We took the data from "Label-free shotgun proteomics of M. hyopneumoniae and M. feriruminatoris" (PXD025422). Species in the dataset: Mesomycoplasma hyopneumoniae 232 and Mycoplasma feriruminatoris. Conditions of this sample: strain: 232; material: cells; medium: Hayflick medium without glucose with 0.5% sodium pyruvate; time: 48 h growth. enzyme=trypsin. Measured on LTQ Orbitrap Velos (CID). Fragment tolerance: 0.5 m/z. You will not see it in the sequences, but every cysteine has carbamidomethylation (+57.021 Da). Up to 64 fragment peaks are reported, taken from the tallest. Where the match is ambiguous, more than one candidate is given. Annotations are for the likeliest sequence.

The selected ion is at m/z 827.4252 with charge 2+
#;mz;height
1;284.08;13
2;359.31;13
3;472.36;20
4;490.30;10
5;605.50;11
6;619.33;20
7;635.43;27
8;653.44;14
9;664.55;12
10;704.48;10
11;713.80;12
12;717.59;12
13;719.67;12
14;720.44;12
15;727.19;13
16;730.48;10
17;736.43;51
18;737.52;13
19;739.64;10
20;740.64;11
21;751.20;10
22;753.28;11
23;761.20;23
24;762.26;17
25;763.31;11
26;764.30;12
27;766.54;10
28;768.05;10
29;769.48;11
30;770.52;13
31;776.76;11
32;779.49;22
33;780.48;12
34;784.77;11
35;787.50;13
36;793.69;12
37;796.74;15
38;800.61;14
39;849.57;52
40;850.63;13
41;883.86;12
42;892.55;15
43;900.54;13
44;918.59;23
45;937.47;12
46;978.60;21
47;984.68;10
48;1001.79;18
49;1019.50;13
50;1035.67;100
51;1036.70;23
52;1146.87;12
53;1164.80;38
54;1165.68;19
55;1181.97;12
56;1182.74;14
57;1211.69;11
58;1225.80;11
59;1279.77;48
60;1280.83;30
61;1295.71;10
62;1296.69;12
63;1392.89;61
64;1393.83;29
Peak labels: 359.31 -> y3 +VIK, 472.36 -> y4 +I, 635.43 -> y5 +Y, 736.43 -> y6 +T, 849.57 -> y7 +I, 978.60 -> y8 +E, 1035.67 -> y9 +G, 1164.80 -> y10 +E, 1279.77 -> y11 +D, 1392.89 -> y12 +L, 490.30 -> b4, 619.33 -> b5 +E, 918.59 -> b8 +GEI, 1019.50 -> b9 +T, 1295.71 -> b11 +YI, 737.52 -> y6 isotope, 850.63 -> y7 isotope, 1036.70 -> y9 isotope, 1165.68 -> y10 isotope, 1280.83 -> y11 isotope, 1393.83 -> y12 isotope
Possible identities: {"TCLDEGEITYIVIK": "99%"}
Modifications: only the fixed ones | Chemical formula: C73H120N16O25S | Theoretical neutral mass: 1652.8331 Da | Error: +1.6 ppm | Matched intensity: 54% | Bond coverage: 10 of 13 | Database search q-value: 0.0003 | From protein: Lipoprotein (mhp413, Q600P2) | Organism: Mesomycoplasma hyopneumoniae | Stretches of unproven order: T1-C2, V12-K14